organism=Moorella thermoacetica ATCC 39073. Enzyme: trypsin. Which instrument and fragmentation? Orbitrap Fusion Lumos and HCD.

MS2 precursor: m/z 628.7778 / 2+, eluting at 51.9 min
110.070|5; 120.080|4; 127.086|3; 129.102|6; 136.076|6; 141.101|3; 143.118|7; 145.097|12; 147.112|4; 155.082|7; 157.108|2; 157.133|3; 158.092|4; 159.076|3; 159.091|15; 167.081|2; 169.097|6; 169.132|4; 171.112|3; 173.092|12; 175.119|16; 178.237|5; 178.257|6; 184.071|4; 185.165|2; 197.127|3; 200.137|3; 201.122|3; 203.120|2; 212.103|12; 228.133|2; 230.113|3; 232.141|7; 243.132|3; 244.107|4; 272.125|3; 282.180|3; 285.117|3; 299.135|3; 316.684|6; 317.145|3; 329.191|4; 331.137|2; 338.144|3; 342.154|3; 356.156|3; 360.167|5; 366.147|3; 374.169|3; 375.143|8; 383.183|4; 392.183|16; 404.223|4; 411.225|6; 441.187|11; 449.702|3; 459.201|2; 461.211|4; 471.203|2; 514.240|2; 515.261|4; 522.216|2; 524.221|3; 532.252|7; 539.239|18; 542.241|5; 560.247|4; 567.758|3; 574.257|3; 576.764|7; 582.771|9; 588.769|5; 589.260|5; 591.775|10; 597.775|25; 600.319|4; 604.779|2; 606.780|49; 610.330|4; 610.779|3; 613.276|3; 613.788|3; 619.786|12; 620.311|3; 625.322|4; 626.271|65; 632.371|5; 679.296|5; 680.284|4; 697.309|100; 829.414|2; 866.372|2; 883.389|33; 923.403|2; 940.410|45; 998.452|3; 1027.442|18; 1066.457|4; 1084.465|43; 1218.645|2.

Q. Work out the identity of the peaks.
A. 120.080 is imm(F) | 145.097 is a2 | 155.082 is b2-H2O | 157.108 is y1-H2O | 158.092 is y1-NH3 | 159.076 is int(TG) | 159.091 is imm(W) | 173.092 is b2 | 175.119 is y1 | 212.103 is b3-H2O | 230.113 is b3 | 232.141 is y2 | 244.107 is int(GW) | 299.135 is b4-H2O | 317.145 is b4 | 356.156 is b5-H2O | 374.169 is b5 | 375.143 is y3-NH3 | 522.216 is y4-NH3 | 532.252 is a6 | 539.239 is y4 | 542.241 is b6-H2O | 560.247 is b6 | 613.276 is b7-H2O | 626.271 is y5 | 679.296 is y6-H2O | 680.284 is y6-NH3 | 697.309 is y6 | 883.389 is y7 | 940.410 is y8 | 1027.442 is y9 | 1066.457 is y10-H2O | 1084.465 is y10

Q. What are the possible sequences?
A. ATGSGWASFC[Carbamidomethyl]GR 0.99

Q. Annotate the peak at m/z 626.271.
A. The ion y5 gives the peak at m/z 626.271; it corresponds to the last 5 residues (SFCGR), charge 1+.